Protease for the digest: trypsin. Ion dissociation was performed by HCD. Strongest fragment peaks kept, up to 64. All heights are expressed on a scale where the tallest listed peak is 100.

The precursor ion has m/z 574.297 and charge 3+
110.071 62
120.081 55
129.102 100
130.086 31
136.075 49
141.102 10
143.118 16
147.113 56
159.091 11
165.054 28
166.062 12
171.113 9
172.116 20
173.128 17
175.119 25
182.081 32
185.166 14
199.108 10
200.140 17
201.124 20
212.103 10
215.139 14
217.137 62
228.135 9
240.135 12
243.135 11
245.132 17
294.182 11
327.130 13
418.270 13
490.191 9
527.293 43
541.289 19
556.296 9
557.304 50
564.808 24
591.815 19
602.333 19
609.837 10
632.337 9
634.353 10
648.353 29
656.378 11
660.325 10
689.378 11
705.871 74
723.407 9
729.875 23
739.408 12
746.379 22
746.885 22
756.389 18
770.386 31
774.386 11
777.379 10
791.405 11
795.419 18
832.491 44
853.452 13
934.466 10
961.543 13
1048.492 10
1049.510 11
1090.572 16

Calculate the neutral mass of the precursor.
Multiplying (m/z − 1.00728) by 3 gives a neutral mass of 1719.869 Da.

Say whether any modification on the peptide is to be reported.
No reportable modification.

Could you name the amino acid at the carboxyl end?
That is lysine (K).

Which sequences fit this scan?
* MLEEKEEPGFLTGLK (very strong, 99%)

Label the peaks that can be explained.
120.081: F immonium, 129.102: y1-H2O, 130.086: y1-NH3, 147.113: y1, 201.124: y4-NH3^2, 217.137: a2, 245.132: b2, 418.270: y4, 609.837: y11^2, 729.875: y13-H2O^2, 795.419: y14^2, 832.491: y8, 961.543: y9, 1090.572: y10

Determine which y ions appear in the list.
y1, y4, y8, y9, y10, y11 and y14.

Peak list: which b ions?
b2.

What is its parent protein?
Probable E3 ubiquitin-protein ligase HECTD4 (HECTD4, Q9Y4D8, Homo sapiens), residues 612 to 626; the same sequence is also encoded elsewhere (other genes: 1).

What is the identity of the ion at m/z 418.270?
Assignment for m/z 418.270: y4, i.e. the last 4 residues (TGLK), charge 1+.